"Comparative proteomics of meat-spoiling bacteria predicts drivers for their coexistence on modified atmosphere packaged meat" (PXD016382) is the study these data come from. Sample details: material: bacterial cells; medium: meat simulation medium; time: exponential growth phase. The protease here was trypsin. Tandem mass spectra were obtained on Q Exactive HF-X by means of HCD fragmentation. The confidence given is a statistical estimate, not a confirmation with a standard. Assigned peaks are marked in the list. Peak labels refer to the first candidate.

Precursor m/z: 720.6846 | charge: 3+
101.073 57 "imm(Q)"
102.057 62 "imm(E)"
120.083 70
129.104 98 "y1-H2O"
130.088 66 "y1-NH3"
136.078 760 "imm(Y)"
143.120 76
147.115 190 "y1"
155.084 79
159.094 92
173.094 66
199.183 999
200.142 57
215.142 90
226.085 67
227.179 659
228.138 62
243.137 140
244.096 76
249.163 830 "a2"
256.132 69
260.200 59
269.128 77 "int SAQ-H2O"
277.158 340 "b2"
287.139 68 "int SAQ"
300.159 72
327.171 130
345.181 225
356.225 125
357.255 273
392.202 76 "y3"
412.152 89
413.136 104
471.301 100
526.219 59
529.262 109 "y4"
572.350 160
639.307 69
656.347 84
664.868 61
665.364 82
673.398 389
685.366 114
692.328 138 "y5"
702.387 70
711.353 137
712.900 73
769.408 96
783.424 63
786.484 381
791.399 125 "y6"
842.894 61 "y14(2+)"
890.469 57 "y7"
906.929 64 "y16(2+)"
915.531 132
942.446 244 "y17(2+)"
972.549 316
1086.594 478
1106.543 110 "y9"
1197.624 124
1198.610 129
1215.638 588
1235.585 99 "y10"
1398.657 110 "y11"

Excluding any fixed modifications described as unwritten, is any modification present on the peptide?
No, none.

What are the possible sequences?
1. YLAGASAQYESEVVYHNMK (99%)

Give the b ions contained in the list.
b2.

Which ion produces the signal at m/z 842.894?
At m/z 842.894 the ion is y14(2+), which denotes the last 14 residues (SAQYESEVVYHNMK), charge 2+.

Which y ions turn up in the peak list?
y1, y3, y4, y5, y6, y7, y9, y10, y11, y14, y16 and y17.